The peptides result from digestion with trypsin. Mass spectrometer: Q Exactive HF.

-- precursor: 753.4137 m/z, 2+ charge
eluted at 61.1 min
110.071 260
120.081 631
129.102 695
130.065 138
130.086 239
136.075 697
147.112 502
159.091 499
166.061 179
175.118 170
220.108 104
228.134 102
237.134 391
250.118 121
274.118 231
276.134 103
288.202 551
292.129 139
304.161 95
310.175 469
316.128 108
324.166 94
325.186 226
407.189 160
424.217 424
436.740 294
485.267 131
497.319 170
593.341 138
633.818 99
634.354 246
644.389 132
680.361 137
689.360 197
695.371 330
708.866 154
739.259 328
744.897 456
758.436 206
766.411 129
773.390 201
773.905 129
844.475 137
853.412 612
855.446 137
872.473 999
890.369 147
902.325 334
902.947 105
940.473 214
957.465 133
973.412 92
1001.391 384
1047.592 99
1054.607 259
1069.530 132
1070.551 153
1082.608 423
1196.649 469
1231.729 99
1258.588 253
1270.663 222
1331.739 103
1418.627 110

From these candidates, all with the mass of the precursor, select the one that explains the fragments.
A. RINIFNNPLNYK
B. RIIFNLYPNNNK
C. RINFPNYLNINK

A. The number of matched b and y ions is 13 for A, 3 for B and 2 for C.

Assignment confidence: 0.99
Marked peaks: 120.081 is imm. F, 129.102 is y1-18, 130.086 is y1-17, 136.075 is imm. Y, 147.112 is y1, 228.134 is IN internal, 310.175 is y2, 325.186 is NPL internal, 407.189 is y3-17, 424.217 is y3, 436.740 is b7^2+, 485.267 is b8^2+, 497.319 is b4, 634.354 is y5, 644.389 is b5, 680.361 is b11^2+, 744.897 is precursor-17^2+, 758.436 is b6, 844.475 is a7, 855.446 is b7-17, 872.473 is b7, 1054.607 is a9, 1082.608 is b9, 1196.649 is b10